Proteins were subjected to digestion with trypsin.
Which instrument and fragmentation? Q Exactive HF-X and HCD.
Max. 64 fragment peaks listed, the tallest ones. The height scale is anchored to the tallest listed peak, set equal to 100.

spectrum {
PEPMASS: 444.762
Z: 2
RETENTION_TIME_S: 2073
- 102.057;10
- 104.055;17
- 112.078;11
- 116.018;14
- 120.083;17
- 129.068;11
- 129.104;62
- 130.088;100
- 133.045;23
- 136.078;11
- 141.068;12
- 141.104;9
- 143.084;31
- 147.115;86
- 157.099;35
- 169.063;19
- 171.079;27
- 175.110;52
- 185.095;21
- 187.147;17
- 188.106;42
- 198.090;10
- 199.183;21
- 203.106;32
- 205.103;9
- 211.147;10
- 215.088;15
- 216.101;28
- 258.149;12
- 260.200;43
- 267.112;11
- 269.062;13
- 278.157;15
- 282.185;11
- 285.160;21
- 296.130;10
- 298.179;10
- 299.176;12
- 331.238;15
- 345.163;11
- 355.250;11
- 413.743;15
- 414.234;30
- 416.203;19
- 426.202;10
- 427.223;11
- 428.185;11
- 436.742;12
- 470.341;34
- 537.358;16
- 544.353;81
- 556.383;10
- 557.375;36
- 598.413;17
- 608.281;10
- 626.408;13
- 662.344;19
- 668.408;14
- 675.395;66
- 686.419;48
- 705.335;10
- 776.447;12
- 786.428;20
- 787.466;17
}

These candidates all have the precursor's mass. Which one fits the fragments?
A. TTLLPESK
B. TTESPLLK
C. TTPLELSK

Answer: B
The b and y ions that match come to 4 for A, 7 for B and 4 for C.

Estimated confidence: high
Fragment ions:
  147.115 y1 +K
  260.200 y2 +L
  470.341 y4 +PL
  557.375 y5 +S
  686.419 y6 +E
  787.466 y7 +T
  203.106 b2 +TT
  129.104 y1-H2O
  130.088 y1-NH3
  668.408 y6-H2O
  185.095 b2-H2O
  175.110 a2
  298.179 internal SPL
  427.223 internal ESPL
  102.057 imm E
Likely co-fragmented peptide: NTMVNALK, 2+, precursor 445.75. Ions: b2 216.101, y3 331.238, y5 544.353, y6 675.395, y7 776.447